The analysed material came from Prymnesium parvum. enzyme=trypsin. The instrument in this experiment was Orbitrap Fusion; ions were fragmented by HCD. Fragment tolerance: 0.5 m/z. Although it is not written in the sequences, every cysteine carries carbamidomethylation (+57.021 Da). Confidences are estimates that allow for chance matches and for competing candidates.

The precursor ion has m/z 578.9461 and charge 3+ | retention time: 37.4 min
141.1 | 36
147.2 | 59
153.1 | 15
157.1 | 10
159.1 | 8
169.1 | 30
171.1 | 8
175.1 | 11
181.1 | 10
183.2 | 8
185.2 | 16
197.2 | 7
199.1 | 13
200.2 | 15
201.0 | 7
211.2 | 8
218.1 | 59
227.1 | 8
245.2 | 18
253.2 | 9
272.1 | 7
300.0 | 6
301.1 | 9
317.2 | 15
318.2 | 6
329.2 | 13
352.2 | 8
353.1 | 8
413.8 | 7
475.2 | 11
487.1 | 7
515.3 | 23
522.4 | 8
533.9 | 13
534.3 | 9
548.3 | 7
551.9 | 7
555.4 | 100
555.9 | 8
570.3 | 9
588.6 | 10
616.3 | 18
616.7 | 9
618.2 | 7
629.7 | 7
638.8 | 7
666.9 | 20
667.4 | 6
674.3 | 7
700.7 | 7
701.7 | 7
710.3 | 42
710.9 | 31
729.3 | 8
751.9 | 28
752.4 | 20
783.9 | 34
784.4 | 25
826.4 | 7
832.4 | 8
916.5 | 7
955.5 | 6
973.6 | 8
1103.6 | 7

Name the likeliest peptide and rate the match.
APM[+15.9949]STGDREGELSAVAK (99%)

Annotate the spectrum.
147.2 [y1 +K], 218.1 [y2 +A], 317.2 [y3 +V], 475.2 [y5 +SA], 616.3 [y12²⁺], 666.9 [y13²⁺ +T], 710.9 [y14²⁺ +S], 783.9 [y15²⁺ +M[+15.9949]], 555.4 [y16³⁺ +P], 169.1 [b2 +AP], 832.4 [b8], 674.3 [b13²⁺], 200.2 [y2-H2O], 570.3 [y6-H2O], 141.1 [a2]

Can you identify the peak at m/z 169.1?
m/z: 169.1 | Ion: b2 | Description: the first 2 residues (AP), charge 1+

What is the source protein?
PGG domain-containing protein (AB1Y20_016345, A0AB34ICH5), residues 14 to 30.